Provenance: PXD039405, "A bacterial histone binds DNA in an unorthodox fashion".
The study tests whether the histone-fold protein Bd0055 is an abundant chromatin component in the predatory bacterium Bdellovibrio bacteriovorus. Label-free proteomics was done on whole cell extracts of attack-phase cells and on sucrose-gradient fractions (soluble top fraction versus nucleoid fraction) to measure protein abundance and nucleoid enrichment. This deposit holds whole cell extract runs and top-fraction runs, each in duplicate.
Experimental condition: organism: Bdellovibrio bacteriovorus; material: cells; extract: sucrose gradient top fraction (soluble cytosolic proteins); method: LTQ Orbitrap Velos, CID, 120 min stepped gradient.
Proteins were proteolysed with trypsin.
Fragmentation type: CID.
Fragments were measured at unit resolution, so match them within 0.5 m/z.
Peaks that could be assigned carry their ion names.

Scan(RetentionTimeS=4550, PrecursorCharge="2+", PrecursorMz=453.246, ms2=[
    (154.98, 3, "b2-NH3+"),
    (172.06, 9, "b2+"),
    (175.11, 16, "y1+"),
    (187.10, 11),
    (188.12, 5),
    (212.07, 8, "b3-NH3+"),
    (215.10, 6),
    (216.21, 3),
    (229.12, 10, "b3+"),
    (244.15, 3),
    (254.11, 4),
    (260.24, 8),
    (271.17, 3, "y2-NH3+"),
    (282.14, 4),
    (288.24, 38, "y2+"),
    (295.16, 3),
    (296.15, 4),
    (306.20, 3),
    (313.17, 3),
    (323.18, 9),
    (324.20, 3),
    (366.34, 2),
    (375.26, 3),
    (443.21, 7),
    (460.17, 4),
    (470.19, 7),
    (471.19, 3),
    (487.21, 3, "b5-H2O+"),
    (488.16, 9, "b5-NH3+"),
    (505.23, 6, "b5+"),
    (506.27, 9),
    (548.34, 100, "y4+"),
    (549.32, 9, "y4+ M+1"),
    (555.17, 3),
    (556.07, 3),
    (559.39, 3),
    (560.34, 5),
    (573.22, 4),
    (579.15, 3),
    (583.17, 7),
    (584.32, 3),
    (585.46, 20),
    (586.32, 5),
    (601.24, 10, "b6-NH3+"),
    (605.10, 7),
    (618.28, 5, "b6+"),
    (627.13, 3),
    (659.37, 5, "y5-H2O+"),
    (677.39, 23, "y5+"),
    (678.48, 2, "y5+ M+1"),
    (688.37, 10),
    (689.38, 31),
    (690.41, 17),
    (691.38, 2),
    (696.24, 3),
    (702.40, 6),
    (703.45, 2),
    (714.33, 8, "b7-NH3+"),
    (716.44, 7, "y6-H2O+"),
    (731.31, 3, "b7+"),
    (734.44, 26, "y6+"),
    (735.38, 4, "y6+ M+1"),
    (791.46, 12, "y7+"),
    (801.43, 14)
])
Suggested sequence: NGGEFILR (high)
Modifications: none | Elemental formula: C40H64N12O12 | Explained intensity: 56% | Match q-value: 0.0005 | Protein: Glutamate--tRNA ligase (gltX, Q6MKR6) | Residues: 39-46 | Precursor neutral mass: 904.477 Da | Stretches of unproven order: none